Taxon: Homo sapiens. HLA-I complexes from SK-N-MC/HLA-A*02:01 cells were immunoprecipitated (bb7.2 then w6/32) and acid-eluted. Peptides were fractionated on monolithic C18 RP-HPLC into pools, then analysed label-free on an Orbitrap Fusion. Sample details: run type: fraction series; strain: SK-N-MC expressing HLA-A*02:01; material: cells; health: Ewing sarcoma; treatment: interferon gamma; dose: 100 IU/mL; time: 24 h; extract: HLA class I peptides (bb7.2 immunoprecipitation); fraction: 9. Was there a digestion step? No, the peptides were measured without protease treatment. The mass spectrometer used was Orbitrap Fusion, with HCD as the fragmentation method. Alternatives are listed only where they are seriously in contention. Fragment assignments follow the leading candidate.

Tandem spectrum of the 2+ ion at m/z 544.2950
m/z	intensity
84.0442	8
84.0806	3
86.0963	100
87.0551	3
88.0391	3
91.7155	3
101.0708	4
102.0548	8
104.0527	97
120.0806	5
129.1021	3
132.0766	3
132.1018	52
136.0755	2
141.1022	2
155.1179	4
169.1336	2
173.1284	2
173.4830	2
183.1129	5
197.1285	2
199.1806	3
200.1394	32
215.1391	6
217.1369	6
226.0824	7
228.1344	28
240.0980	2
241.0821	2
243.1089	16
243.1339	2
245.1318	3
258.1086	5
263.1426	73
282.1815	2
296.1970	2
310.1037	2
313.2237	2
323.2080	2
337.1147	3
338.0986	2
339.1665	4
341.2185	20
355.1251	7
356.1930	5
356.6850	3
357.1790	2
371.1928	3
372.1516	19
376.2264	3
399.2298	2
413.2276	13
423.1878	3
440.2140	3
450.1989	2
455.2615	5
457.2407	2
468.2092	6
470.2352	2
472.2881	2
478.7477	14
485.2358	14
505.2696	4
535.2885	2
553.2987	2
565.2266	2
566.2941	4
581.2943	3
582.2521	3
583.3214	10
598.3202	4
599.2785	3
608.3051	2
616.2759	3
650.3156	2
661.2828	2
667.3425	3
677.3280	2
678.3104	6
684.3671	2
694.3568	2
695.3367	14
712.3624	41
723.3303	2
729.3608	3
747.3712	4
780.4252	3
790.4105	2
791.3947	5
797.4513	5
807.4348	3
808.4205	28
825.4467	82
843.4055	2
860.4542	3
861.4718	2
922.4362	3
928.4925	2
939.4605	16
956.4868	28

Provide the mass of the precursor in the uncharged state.
The m/z less the proton mass (1.00728), all multiplied by 2, is 1086.575 Da.

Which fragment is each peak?
mz,ion
132.1018,y1 +L
263.1426,y2 +M
376.2264,y3 +I
505.2696,y4 +E
747.3712,y6 +NQ
860.4542,y7 +I
228.1344,b2 +NL
341.2185,b3 +I
455.2615,b4 +N
583.3214,b5 +Q
712.3624,b6 +E
825.4467,b7 +I
956.4868,b8 +M
245.1318,y2-H2O
729.3608,y6-H2O
323.2080,b3-H2O
566.2941,b5-NH3
694.3568,b6-H2O
695.3367,b6-NH3
807.4348,b7-H2O
808.4205,b7-NH3
939.4605,b8-NH3
87.0551,a1
200.1394,a2
313.2237,a3
684.3671,a6
797.4513,a7
928.4925,a8
535.2885,precursor-H2O^2
215.1391,EI-CO internal
240.0980,QE-H2O internal
243.1089,NQ internal
243.1339,EI internal
258.1086,QE internal
356.1930,INQ internal
371.1928,QEI internal
372.1516,NQE internal
485.2358,INQE internal
84.0442,imm. E-H2O
86.0963,imm. L/I
101.0708,imm. Q
102.0548,imm. E
104.0527,imm. M

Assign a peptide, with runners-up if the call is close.
NLINQEIML
Confidence: 0.99

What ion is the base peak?
m/z 86.0963 = imm. L/I; the immonium ion of leucine or isoleucine.

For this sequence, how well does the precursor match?
Theory gives m/z 544.2944; the error is then +1.0 ppm.

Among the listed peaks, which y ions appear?
y1, y2, y3, y4, y6 and y7.